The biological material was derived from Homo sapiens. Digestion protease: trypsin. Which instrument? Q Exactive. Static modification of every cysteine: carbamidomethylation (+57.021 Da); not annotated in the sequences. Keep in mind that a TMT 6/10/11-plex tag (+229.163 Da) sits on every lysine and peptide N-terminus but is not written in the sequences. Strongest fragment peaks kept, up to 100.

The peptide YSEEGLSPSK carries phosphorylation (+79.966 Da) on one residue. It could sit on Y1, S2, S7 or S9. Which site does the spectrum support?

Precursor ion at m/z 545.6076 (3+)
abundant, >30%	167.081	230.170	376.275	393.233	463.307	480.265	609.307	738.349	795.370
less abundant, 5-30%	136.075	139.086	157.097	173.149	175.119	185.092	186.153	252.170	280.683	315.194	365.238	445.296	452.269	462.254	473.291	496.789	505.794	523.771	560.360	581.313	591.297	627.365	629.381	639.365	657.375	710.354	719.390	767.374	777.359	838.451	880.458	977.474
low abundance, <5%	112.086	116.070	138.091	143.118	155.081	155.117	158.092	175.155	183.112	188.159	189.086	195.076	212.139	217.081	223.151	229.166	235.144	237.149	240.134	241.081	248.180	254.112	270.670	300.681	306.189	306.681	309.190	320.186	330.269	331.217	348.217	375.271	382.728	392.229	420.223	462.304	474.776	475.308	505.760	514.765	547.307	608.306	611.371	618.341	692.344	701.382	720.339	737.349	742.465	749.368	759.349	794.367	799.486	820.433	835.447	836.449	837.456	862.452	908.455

On the basis of y3²⁺ at 280.683, y2 at 463.307 and y3 at 560.360, the site that fits is S7, not S9. With the modification on S7 there is a fit to b3 at 609.307, b4 at 738.349 and b5 at 795.370; with it on S2 there is not. Compatible with b3 at 609.307, b4 at 738.349 and b5 at 795.370: S7. Not compatible: Y1. The site turns out to be S7: YSEEGLS[Phospho]PSK.

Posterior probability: 99%
Marked peaks: 136.075 [imm Y], 157.097 [internal PS-CO], 167.081 [internal PS-H2O], 185.092 [internal PS], 189.086 [internal SE-CO], 217.081 [internal SE], 223.151 [y2-H2O²⁺], 230.170 [intact tag], 280.683 [y3²⁺], 315.194 [y4-H3PO4²⁺], 365.238 [a1], 376.275 [y1], 393.233 [b1], 445.296 [y2-H2O], 452.269 [a2], 462.254 [b2-H2O], 463.307 [y2], 480.265 [b2], 560.360 [y3], 581.313 [a3], 591.297 [b3-H2O], 609.307 [b3], 629.381 [y4-H3PO4], 710.354 [a4], 720.339 [b4-H2O], 738.349 [b4], 742.465 [y5-H3PO4], 767.374 [a5], 777.359 [b5-H2O], 795.370 [b5], 799.486 [y6-H3PO4], 880.458 [a6], 908.455 [b6], 977.474 [b7-H3PO4]